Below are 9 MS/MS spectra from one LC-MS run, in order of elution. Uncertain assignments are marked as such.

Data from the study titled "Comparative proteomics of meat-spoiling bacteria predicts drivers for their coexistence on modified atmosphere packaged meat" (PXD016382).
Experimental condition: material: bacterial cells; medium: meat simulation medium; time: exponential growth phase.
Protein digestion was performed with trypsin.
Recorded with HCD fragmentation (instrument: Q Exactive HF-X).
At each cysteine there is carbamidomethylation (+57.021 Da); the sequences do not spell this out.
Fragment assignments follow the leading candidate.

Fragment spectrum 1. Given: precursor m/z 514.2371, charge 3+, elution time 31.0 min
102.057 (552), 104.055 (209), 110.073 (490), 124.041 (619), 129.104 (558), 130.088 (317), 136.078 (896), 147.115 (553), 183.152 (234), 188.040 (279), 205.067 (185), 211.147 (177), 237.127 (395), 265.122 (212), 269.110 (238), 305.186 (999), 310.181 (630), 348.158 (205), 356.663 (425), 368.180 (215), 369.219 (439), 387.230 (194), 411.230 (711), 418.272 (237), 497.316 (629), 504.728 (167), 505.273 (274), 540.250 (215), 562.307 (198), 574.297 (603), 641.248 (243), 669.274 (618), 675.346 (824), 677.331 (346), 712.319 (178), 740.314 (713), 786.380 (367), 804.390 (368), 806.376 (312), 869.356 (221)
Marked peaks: 562.307: y5, 677.331: y6, 806.376: y7, 504.728: y9^2, 540.250: y10^2, 205.067: b2, 102.057: imm E, 104.055: imm M
Best match: GM[+15.9949]GSLAAMEN[+0.9840]GSKDR
How sure: high
Alternatives: none found
Molecular formula: C59H101N19O25S2
Protein: Inosine-5'-monophosphate dehydrogenase (guaB, A0A1D2KFH5)
Species: Brochothrix thermosphacta

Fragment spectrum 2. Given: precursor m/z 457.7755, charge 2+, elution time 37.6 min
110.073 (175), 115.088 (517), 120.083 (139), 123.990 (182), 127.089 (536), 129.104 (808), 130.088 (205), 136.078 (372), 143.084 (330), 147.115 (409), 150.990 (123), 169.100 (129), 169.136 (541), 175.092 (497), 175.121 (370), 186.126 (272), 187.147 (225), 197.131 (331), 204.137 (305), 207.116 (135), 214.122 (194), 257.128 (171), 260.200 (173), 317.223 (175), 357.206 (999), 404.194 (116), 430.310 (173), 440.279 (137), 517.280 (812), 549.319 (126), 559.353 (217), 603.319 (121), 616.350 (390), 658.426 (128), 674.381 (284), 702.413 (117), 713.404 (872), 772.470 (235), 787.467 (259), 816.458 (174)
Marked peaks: 147.115: y1, 204.137: y2, 317.223: y3, 430.310: y4, 559.353: y5, 658.426: y6, 772.470: y7, 143.084: b2, 257.128: b3, 129.104: y1-H2O, 130.088: y1-NH3, 186.126: y2-H2O, 115.088: a2
Best match: AANVQ[+0.9840]LIGK
How sure: very high
Alternatives: none found
Molecular formula: C40H71N11O13
Protein: BMC domain-containing protein (eutM, A0A1D2LKC2)
Species: Brochothrix thermosphacta

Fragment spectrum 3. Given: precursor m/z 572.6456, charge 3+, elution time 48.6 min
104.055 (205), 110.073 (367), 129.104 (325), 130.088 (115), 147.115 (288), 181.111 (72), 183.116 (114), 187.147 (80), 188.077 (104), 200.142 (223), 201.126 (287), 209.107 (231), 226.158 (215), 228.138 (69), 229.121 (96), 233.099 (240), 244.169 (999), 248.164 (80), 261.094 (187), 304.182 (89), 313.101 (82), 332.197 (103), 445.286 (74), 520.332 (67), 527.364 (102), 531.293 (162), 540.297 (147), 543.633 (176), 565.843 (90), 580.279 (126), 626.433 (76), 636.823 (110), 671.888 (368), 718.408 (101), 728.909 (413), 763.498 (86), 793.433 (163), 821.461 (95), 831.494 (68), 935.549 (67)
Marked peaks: 147.115: y1, 244.169: y2, 527.364: y5, 626.433: y6, 763.498: y7, 228.138: b2, 129.104: y1-H2O, 130.088: y1-NH3, 226.158: y2-H2O, 200.142: a2, 110.073: imm H
Best match: NILDEEN[-17.0265]AAHVGIIPK
How sure: very low
Alternatives: none found

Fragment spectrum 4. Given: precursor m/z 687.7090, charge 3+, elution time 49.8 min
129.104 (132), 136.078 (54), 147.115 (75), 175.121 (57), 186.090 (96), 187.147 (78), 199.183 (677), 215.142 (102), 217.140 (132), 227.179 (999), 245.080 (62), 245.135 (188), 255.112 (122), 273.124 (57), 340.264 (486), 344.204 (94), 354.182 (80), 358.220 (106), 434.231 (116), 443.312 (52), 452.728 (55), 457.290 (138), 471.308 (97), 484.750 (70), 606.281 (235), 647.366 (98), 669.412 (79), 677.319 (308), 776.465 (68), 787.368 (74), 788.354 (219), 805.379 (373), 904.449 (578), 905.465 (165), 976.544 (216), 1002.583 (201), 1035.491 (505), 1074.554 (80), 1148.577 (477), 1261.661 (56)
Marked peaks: no assignments
Best match: no confident match

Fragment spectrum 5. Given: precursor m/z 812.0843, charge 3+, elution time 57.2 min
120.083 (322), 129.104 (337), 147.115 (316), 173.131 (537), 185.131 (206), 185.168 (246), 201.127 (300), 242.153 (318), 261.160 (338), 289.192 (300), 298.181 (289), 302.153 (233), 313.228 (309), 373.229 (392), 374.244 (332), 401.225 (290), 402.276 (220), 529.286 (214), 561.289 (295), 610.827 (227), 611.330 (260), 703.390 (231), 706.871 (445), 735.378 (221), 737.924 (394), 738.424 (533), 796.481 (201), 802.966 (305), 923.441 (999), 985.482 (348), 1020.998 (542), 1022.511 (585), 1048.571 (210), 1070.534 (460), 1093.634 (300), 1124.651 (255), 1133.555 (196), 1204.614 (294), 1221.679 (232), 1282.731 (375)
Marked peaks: 147.115: y1, 735.378: y7, 923.441: y9, 1022.511: y10, 185.131: b2, 242.153: b3, 985.482: b9, 706.871: b13^2, 129.104: y1-H2O, 201.127: y2-NH3, 401.225: internal LVGM
Best match: ALGREENSQISNLVGMLD[-18.0106]GYSAK
How sure: very low
Alternatives: ALGREENSQISNLVGMLDGYS[-18.0106]AK (very low)

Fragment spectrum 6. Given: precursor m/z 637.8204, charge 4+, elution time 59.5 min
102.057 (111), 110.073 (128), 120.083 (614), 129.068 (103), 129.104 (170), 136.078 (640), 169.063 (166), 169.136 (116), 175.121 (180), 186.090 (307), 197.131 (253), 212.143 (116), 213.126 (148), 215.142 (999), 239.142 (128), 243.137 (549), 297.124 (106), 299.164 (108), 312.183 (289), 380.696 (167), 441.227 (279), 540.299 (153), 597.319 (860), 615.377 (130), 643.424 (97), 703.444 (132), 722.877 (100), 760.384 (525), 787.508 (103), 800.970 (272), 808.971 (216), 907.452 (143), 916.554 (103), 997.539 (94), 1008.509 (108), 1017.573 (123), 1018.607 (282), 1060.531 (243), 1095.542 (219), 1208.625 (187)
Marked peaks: 175.121: y1, 312.183: y2, 441.227: y3, 540.299: y4, 597.319: y5, 299.164: y5^2, 760.384: y6, 380.696: y6^2, 907.452: y7, 1008.509: y8, 1095.542: y9, 1208.625: y10, 722.877: y12^2, 1060.531: y18^2, 243.137: b2, 215.142: a2, 186.090: internal GQ, 102.057: imm E, 110.073: imm H, 120.083: imm F, 136.078: imm Y
Best match: LEGQSNETIMHVLSTFYGVEHR isolated at M+1
How sure: moderate
Alternatives: LEGQ[+0.9840]SNETIMHVLSTFYGVEHR (very low); LEGQSN[+0.9840]ETIMHVLSTFYGVEHR (very low)
Protein: UDP-N-acetylmuramoylalanine--D-glutamate ligase (murD, A0A1D2LHU6)
Species: Brochothrix thermosphacta

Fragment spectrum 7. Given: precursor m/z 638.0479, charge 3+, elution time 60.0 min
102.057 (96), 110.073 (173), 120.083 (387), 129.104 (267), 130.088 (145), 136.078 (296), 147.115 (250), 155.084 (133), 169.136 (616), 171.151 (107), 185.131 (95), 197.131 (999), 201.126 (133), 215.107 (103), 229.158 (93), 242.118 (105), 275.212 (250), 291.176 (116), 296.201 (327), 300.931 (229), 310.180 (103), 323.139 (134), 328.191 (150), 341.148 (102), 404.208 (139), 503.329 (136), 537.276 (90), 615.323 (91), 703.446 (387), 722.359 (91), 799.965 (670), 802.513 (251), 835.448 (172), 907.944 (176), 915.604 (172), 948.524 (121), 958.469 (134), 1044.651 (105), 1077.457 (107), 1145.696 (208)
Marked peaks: no assignments
Best match: no reliable match

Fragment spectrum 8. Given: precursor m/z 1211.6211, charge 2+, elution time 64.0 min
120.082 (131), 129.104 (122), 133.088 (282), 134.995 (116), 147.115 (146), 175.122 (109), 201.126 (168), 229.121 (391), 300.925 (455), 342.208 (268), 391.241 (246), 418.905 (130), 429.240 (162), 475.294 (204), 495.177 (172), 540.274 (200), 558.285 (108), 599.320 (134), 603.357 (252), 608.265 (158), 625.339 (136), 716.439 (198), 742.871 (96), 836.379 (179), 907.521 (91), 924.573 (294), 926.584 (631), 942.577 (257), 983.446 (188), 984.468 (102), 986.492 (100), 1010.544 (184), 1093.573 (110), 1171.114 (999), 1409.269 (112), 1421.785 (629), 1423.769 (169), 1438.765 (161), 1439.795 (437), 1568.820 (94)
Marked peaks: 147.115: y1, 475.294: y5, 603.357: y6, 716.439: y7, 926.584: y9, 1439.795: y14, 229.121: b2, 342.208: b3, 429.240: b4, 558.285: b5, 836.379: b7, 983.446: b8, 129.104: y1-H2O, 1421.785: y14-H2O, 540.274: b5-H2O, 201.126: a2, 495.177: internal SEYD, 120.082: imm F
Best match: DLLSEYDFP[+15.9949]GDDIPIIQGSALK
How sure: moderate
Alternatives: none found

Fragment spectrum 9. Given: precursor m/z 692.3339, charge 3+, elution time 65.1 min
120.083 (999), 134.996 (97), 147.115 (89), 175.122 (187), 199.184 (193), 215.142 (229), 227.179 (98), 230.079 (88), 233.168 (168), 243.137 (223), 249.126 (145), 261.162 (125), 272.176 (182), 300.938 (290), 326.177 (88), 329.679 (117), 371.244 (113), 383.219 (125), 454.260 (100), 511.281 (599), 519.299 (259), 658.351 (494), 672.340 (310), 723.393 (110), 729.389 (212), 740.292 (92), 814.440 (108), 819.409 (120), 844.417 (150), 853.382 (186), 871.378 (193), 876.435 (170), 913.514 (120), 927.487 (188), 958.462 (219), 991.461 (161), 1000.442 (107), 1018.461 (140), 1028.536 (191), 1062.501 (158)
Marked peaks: 175.122: y1, 383.219: y3, 454.260: y4, 511.281: y5, 658.351: y6, 329.679: y6^2, 729.389: y7, 844.417: y8, 958.462: y9, 1018.461: b9, 740.292: b7-H2O, 853.382: b8-H2O, 1000.442: b9-H2O, 230.079: internal ND, 233.168: internal IF-CO, 261.162: internal IF, 120.083: imm F
Best match: EFASLADIFVNDAFGAAHR plus an aluminium ion in place of three protons (+23.958 Da), site not determined
How sure: high
Alternatives: none found
Protein: Phosphoglycerate kinase (pgk, A0A1D2KJJ8)
Species: Brochothrix thermosphacta